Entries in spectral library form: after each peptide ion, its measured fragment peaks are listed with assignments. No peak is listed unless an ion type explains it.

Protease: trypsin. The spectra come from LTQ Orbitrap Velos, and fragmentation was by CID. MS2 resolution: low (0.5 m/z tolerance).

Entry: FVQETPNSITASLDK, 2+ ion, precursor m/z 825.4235
462.2 6 y4
504.3 6 b4
523.5 5 y10²⁺
533.2 4 y5
587.3 9 b5-H2O
605.3 16 b5
606.3 3 b5 iso1
634.3 18 y6
635.4 3 y6 iso1
693.5 45 y13-H2O²⁺
702.3 17 b6
747.6 4 y7
834.4 3 y8
948.4 2 y9
998.6 3 b9-H2O
1016.5 5 b9
1045.6 100 y10
1046.5 26 y10 iso1
1146.6 28 y11
1147.6 11 y11 iso1
1188.6 2 b11
1275.6 17 y12 or b12
1386.7 3 y13-NH3
1403.7 3 y13
Estimated probability: 99%

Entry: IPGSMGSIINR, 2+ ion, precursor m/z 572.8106
289.2 1 y2
402.2 3 y3
486.3 2 b5
507.5 12 y10-H2O²⁺
515.4 3 y4
516.4 100 y10²⁺
563.9 12 precursor-H2O²⁺
602.4 3 y5
659.4 11 y6
660.4 3 y6 iso1
790.4 5 y7
791.5 2 y7 iso1
877.5 3 y8
878.5 2 y8 iso1
934.5 11 y9
935.5 4 y9 iso1
1031.5 3 y10
1032.5 1 y10 iso1
Estimated probability: 99%

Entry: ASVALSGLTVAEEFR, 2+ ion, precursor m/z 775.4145
322.2 12 y2
424.2 8 b5-H2O
442.2 7 b5
451.2 17 y3
511.3 9 b6-H2O
568.4 8 b7-H2O
580.3 60 y4
651.3 100 y5
652.4 9 y5 iso1
681.4 24 b8-H2O
699.5 13 b8
750.4 64 y6
751.5 9 y6 iso1
782.5 8 b9-H2O
800.6 7 b9
851.5 83 y7
852.4 15 y7 iso1
881.5 45 b10-H2O
882.5 8 b10-H2O iso1
899.5 10 b10
952.5 23 b11-H2O
964.5 27 y8
970.6 16 b11
1003.5 8 y9-H2O
1021.6 74 y9
1022.5 12 y9 iso1
1081.6 7 b12-H2O
1090.6 12 y10-H2O
1099.6 9 b12
1108.6 79 y10
1109.6 16 y10 iso1
1221.7 17 y11
1228.5 7 b13
1292.7 7 y12
Estimated probability: 99%

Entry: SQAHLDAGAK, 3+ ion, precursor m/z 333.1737
129.1 2 y1-H2O
216.1 12 b2
287.6 6 y6²⁺
346.2 4 y4
356.1 2 y7²⁺
391.8 100 y8²⁺
407.2 2 b4-NH3
424.2 3 b4
455.8 4 y9²⁺
461.3 5 y5
574.3 3 y6
Estimated probability: 99%

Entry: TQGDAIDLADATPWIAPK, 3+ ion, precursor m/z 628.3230
230.0 7 b2
315.2 5 y3
443.3 7 b9²⁺
536.4 6 b11²⁺
586.6 19 b12²⁺
614.2 5 y5
701.3 12 b7
711.4 28 y6
712.4 8 y6 iso1
785.0 20 b15²⁺
812.4 12 y7
814.5 7 b8
818.6 100 y16-H2O²⁺
820.6 13 b16²⁺
885.5 6 b9
980.5 10 y9-H2O
998.6 5 y9
1000.5 5 b10
Estimated probability: 99%

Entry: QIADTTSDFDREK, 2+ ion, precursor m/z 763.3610
432.2 36 y3
501.3 15 a5
547.3 12 y4
549.8 80 y9²⁺
607.3 12 y10²⁺
642.8 33 y11²⁺
690.5 33 b12²⁺ or y12-H2O²⁺
694.4 47 y5
695.3 12 y5 iso1
699.4 21 b7-H2O or y12²⁺
754.2 100 precursor-H2O²⁺
896.5 17 y7
997.4 13 y8
1098.5 26 y9
1284.5 12 y11
Estimated probability: 99%